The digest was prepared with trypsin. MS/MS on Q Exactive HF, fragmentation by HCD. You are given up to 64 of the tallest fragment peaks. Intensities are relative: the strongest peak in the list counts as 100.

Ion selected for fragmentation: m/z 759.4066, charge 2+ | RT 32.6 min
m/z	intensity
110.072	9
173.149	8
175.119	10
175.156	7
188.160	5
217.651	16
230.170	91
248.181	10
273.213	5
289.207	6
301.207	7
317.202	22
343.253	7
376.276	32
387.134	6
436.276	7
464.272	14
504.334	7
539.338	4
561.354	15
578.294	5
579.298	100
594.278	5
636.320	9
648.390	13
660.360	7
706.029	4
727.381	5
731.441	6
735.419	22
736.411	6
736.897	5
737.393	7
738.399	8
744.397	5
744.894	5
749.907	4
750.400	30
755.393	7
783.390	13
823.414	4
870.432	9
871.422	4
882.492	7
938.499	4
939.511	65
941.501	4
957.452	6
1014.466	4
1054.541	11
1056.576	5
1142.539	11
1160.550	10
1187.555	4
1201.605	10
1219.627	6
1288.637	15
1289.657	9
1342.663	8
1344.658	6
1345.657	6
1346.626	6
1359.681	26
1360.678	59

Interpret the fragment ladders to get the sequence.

Converting the precursor at m/z 759.4066 (2+) to neutral mass gives 1516.799 Da.

With water plus a proton (19.018) as the starting point, the y ladder from the C-terminus reads:
y1 376.276: +357.258 = K(+229.16)
y2 504.334: +128.058 = Q
y3 561.354: +57.020 = G
y4 648.390: +87.036 = S
y5 735.419: +87.029 = S
y6 882.492: +147.073 = F
y7 939.511: +57.019 = G
y8 1054.541: +115.030 = D
y9 1201.605: +147.064 = F
Final y -> MH+: 316.20 = S with the terminal +229.16

b ions read from the N-terminal end; the starting point is a proton (1.007):
b1 317.202: +316.195 = S with the terminal +229.16
b2 464.272: +147.070 = F
b3 579.298: +115.026 = D
b4 636.320: +57.022 = G
b5 783.390: +147.070 = F
b6 870.432: +87.042 = S
b7 957.452: +87.020 = S
b8 1014.466: +57.014 = G
b9 1142.539: +128.073 = Q
Delta (MH+ - H2O - last b): 357.26 = K(+229.16)

The sequence assigned to this spectrum is [TMT6plex]-SFDGFSSGQK[TMT6plex], and its computed mass is 1516.793 Da.

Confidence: 0.99
Fragment assignments: b3 579.298, whole tag 230.170, y7 939.511, y1 376.276, p-H2O++ 750.400, b1 317.202, y5 735.419, y3 561.354, b2 464.272, y4 648.390, b5 783.390, b9 1142.539, y8 1054.541, y9 1201.605, b6 870.432, b4 636.320, a5 755.393, a2 436.276, y6 882.492, y2 504.334, b7 957.452, a1 289.207, b8 1014.466